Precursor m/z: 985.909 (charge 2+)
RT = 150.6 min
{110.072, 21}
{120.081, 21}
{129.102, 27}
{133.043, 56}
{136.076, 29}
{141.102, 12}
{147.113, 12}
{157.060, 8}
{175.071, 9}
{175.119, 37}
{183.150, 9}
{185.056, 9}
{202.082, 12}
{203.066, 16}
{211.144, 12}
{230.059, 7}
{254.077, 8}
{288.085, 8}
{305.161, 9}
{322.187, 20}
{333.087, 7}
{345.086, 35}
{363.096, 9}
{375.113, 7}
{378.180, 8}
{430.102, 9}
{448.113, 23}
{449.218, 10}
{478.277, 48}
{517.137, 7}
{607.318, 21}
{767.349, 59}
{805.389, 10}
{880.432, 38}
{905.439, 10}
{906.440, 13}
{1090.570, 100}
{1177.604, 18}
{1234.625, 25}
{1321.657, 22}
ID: DSC(+57.02)N(+0.98)GDSGSPLLC(+57.02)EGVFR, high
Modifications: carbamidomethylation on C3, deamidation on N4 and carbamidomethylation on C13; Calculated monoisotopic mass: 1969.8146 Da; Share of listed intensity explained: 76%; Backbone bonds with an ion: 12 of 17; Neutral mass: 1969.803 Da; Order not fixed by the main ion series: D1-S2, N4-D6, P10-L11, G15-V16
Peak identities:
{110.072, 21} ?
{120.081, 21} F immonium
{129.102, 27} ?
{133.043, 56} C(cam) immonium
{136.076, 29} ?
{141.102, 12} ?
{147.113, 12} ?
{157.060, 8} ?
{175.071, 9} a2
{175.119, 37} y1
{183.150, 9} int(PL-CO)
{185.056, 9} b2-H2O
{202.082, 12} ?
{203.066, 16} b2
{211.144, 12} int(PL)
{230.059, 7} ?
{254.077, 8} ?
{288.085, 8} int(N(+0.98)GD)
{305.161, 9} y2-NH3
{322.187, 20} y2
{333.087, 7} int(C(+57.02)N(+0.98)G)
{345.086, 35} b3-H2O
{363.096, 9} b3
{375.113, 7} int(N(+0.98)GDS)
{378.180, 8} ?
{430.102, 9} ?
{448.113, 23} int(C(+57.02)N(+0.98)GD)
{449.218, 10} ?
{478.277, 48} y4
{517.137, 7} b5-H2O
{607.318, 21} y5
{767.349, 59} y6
{805.389, 10} ?
{880.432, 38} y7
{905.439, 10} ?
{906.440, 13} ?
{1090.570, 100} y9
{1177.604, 18} y10
{1234.625, 25} y11
{1321.657, 22} y12

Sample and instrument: Source species: Homo sapiens. Sample conditions: material: peripheral blood mononuclear cells; treatment: inflammatory stimulation; extract: nuclear proteins; method: Q Exactive LC-MS/MS. The peptides come from proteins digested with trypsin. Fragmentation was done with HCD.